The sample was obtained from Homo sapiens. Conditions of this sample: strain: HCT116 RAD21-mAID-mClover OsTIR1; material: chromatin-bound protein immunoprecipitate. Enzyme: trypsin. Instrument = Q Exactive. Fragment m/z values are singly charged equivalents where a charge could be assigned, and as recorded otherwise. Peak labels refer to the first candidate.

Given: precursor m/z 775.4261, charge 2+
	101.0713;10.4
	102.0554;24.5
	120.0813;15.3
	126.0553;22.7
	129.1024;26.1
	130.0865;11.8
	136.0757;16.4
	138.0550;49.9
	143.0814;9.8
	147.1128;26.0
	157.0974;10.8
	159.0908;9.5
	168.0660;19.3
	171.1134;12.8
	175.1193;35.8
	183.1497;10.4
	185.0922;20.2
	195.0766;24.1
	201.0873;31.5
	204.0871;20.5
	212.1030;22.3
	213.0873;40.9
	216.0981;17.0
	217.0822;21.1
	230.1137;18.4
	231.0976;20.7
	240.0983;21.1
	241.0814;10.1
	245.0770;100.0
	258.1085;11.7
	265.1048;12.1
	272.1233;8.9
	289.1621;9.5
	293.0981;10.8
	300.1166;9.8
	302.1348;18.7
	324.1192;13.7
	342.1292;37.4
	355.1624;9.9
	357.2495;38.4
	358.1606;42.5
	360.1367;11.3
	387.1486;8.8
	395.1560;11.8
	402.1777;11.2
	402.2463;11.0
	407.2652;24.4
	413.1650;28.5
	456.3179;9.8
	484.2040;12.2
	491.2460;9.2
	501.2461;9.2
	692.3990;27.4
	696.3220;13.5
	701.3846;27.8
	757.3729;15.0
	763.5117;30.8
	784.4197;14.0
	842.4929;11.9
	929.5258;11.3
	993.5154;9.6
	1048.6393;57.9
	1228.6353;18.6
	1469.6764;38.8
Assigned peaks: 102.0554 (a1) | 129.1024 (y1-H2O) | 130.0865 (y1-NH3) | 147.1128 (y1) | 213.0873 (b2-H2O) | 231.0976 (b2) | 272.1233 (int. EAA) | 302.1348 (int. TEA) | 342.1292 (b3-H2O) | 357.2495 (y3) | 360.1367 (b3) | 407.2652 (int. PPIV) | 413.1650 (b4-H2O) | 456.3179 (y4) | 484.2040 (b5-H2O) | 763.5117 (y7) | 1048.6393 (y10)
Interpretation: ETEAAPTSPPIVPLK, confident, 99%
Monoisotopic mass: 1548.8399 Da | Precursor error: -1.5 ppm | Matched intensity: 32% | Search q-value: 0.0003 | Source protein: KAT8 regulatory NSL complex subunit 1 (KANSL1, Q7Z3B3) | Precursor neutral mass: 1548.838 Da | Residues the ladder does not order: E1-T2, P6-S8, P9-I11, P13-L14